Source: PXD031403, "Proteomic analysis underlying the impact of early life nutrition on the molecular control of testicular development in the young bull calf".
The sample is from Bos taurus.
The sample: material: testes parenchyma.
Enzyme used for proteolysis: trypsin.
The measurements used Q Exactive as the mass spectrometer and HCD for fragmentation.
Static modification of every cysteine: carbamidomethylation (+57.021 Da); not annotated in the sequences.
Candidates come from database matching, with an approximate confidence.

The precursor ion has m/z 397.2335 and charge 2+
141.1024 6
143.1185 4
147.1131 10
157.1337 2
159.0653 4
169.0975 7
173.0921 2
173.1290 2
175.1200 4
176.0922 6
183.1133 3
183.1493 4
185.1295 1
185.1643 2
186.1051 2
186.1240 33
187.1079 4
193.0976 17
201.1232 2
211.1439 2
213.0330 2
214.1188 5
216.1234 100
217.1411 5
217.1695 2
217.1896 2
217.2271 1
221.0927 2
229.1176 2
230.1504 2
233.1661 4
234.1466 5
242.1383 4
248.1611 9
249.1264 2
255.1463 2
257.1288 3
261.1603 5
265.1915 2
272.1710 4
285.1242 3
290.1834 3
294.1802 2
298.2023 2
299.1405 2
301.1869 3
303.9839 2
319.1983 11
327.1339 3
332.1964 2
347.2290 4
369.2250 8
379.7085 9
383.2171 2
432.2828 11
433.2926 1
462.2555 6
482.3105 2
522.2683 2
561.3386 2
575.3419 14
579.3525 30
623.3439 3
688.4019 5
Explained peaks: 579.3525 is y5; 369.2250 is y3; 187.1079 is a2; 272.1710 is y2; 175.1200 is y1; 290.1834 is y5^2; 482.3105 is y4; 255.1463 is y2-NH3
Possible identities:
1. DVPLPPR	high, 90%
2. NVFLATK picked at isotope +1	very low, 5%
Modifications: none
Chemical formula: C36H60N10O10
Monoisotopic mass: 792.4494 Da
Explained intensity: 14%
Precursor neutral mass: 792.452 Da
Residues the ladder does not order: D1-V2